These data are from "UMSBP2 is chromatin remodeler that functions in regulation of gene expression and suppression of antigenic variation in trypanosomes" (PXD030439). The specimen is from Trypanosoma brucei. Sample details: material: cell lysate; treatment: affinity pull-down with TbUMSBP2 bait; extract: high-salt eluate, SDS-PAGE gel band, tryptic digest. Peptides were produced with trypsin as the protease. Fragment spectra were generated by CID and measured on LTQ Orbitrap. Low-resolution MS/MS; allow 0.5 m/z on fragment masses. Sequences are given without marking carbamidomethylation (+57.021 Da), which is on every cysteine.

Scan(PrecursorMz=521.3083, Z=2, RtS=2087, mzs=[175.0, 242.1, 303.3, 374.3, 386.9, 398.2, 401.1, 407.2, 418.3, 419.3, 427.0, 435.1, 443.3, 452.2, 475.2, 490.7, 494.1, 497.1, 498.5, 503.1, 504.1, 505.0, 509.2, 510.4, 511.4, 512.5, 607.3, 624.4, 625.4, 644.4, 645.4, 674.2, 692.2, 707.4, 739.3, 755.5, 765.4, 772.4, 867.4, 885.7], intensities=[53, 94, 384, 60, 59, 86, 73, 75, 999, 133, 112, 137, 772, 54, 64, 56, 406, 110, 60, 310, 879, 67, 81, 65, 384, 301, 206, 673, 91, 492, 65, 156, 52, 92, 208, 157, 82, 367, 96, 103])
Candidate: GVLQLLDQR, probability 0.99
Modified residues: none; Theoretical neutral mass: 1040.5978 Da; Precursor mass error: +4.0 ppm; Matched intensity: 63%; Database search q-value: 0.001; Order taken from the database: G1-V2
Assigned peaks: 175.0 -> y1; 242.1 -> a3; 303.3 -> y2; 386.9 -> y6^2+; 398.2 -> b4; 401.1 -> y3-NH3; 418.3 -> y3; 419.3 -> y3 13C; 443.3 -> y7^2+; 511.4 -> b5; 607.3 -> b6-NH3; 624.4 -> b6; 625.4 -> b6 13C; 644.4 -> y5; 645.4 -> y5 13C; 739.3 -> b7; 755.5 -> y6-NH3; 772.4 -> y6; 867.4 -> b8; 885.7 -> y7